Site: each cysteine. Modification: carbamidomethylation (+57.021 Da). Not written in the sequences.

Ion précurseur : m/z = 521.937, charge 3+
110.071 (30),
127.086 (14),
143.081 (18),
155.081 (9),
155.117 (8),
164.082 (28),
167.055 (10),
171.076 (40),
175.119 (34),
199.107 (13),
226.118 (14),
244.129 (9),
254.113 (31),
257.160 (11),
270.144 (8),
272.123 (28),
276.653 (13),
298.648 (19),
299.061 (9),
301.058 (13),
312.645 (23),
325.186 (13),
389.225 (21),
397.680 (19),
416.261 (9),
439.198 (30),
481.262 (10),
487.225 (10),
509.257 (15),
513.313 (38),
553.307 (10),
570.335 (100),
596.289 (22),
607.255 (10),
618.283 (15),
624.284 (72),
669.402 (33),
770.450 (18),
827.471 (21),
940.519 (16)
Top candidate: DGRTGHP[Oxidation]GTVGPAGIR
Est. probability: 90%
Next best: nothing close
Elemental formula: C64H106N24O22
Bond coverage: 9 of 15
Protein match: Collagen alpha-2(I) chain (COL1A2, P08123)
Position in protein: 1065-1080
Protein's organism: Homo sapiens
Order not shown by the fragments: D1-G5, A13-I15
What each peak is:
Imm-H 110.07
internal GP-CO 127.09
internal P[Oxidation]G-CO 143.08
internal GP 155.08
internal P[Oxidation]G 171.08
y1 175.12
internal GPA 226.12
internal P[Oxidation]GT-H2O 254.11
y5^2 257.16
internal P[Oxidation]GT 272.12
b6^2 312.65
internal VGPA 325.19
b8^2 397.68
y4 416.26
b9-H2O^2 439.20
b5 487.23
y5 513.31
y6-NH3 553.31
y6 570.34
a6 596.29
b6-NH3 607.26
b6 624.28
y7 669.40
y8 770.45
y9 827.47
y10 940.52

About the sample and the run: organism=Homo sapiens. The sample: material: normal palmar fascia explant tissue; clinical group: normal (carpal tunnel surgery control). Digest: trypsin. The mass spectrometer was Q Exactive.